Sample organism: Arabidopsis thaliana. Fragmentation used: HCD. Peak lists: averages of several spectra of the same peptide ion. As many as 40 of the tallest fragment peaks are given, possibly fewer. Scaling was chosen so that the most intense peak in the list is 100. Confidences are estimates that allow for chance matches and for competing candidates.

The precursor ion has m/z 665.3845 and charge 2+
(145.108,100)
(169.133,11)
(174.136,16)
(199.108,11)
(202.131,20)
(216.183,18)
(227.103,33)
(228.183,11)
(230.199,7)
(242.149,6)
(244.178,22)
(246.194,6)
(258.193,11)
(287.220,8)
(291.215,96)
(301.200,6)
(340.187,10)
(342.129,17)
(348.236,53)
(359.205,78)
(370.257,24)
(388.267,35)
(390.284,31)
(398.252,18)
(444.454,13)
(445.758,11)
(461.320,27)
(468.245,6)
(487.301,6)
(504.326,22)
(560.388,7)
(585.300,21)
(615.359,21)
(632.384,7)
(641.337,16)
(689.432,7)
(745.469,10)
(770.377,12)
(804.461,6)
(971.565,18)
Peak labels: {"intact tag": 145.108, "a1": 174.136, "b1": 202.131, "y1": 291.215, "y2": 348.236, "a3": 370.257, "b3": 398.252, "y3": 461.320, "y4": 560.388, "b5": 641.337, "y5": 689.432, "b6": 770.377, "y6": 804.461}
Putative IDs:
1. (itraq4)-GPVQDEVIGK(itraq4), probability 0.99
Monoisotopic mass: 1328.7544 Da | Cleavages seen: 8 of 9 | Protein: Protein translocase subunit SECA1, chloroplastic (SECA1, Q9SYI0) | Position in protein: 663-672 | Species: Arabidopsis thaliana | Order not shown by the fragments: P2-V3